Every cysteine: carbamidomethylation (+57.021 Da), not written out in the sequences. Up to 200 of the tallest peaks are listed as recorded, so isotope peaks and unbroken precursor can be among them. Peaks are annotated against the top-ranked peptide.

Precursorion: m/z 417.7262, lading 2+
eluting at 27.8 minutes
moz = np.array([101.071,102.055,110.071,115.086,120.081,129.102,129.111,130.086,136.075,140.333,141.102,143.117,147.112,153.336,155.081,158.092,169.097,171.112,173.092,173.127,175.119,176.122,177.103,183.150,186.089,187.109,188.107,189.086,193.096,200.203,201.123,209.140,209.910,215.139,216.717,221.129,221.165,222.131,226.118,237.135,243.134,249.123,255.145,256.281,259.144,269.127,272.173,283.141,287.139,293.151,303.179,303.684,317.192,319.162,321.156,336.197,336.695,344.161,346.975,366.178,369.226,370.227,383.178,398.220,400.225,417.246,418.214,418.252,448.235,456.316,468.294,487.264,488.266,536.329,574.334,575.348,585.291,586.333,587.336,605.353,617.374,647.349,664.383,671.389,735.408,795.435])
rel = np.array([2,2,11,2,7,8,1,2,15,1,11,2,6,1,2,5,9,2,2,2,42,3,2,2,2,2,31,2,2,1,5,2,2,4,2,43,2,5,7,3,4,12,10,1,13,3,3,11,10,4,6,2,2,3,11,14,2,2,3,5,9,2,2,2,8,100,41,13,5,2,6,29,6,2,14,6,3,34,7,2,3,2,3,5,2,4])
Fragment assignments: 221.129 a(2), 175.119 y(1), 586.333 y(6), 487.264 y(5), 249.123 b(2), 255.145 y(2)-NH3, 400.225 y(4), 587.336 y(6) isotope, 226.118 int. GAP, 120.081 imm F, 488.266 y(5) isotope, 222.131 a(2) isotope, 158.092 y(1)-NH3, 176.122 y(1) isotope, 272.173 y(2)
Plausible peptides: {"TFVSGAPR": 0.98}
Mods: none | Chemical formula: C37H59N11O11 | Theoretical neutral mass: 833.4396 Da | Explained intensity: 32% | Cleavages seen: 5 of 7 | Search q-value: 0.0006 | Protein's organism: Homo sapiens | Termini: one end was not made by the enzyme

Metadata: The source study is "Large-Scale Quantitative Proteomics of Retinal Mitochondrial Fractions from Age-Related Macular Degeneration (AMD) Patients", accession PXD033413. Biological source: Homo sapiens. Sample details: material: retinal pigment epithelium, organelle-enriched fraction; clinical group: early AMD (Minnesota Grading System stage 2). Peptides were produced with trypsin as the protease. Instrument | Orbitrap Fusion Lumos.